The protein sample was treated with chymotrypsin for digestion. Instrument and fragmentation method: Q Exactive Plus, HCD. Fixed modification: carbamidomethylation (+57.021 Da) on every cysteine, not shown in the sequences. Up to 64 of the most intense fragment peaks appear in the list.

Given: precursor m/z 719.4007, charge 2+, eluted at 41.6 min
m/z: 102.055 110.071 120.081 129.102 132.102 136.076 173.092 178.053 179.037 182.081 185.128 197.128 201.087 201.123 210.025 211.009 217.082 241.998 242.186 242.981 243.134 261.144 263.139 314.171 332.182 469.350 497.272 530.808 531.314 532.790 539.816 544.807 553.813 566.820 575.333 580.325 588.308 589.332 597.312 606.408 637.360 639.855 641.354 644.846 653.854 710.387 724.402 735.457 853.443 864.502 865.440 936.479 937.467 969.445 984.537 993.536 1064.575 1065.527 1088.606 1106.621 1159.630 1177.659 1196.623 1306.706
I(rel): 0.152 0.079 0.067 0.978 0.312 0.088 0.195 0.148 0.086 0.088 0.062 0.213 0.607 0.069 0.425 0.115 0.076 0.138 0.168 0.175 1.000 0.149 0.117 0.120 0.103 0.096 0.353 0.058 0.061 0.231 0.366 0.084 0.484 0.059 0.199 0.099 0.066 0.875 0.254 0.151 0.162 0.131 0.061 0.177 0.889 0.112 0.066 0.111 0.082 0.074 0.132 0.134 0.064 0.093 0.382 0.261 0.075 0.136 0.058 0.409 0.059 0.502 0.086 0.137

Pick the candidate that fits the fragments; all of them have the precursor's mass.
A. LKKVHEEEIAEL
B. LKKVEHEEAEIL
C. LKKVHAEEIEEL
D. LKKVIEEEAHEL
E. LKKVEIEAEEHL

A
Matches (b and y ions) = 18 for A, 14 for B, 11 for C, 10 for D and 7 for E.

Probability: 99%
What each peak is:
102.055	immonium E
110.071	immonium H
132.102	y1
173.092	internal AE-CO
185.128	internal IA
201.087	internal AE
242.186	b2
243.134	y2-H2O
261.144	y2
314.171	y3-H2O
332.182	y3
469.350	b4
497.272	b8²⁺
544.807	b9-H2O²⁺
553.813	b9²⁺
580.325	b10-H2O²⁺
589.332	b10²⁺
606.408	b5
644.846	b11-H2O²⁺
653.854	b11²⁺
735.457	b6
864.502	b7
969.445	y8
993.536	b8
1088.606	b9-H2O
1106.621	b9
1177.659	b10
1196.623	y10
1306.706	b11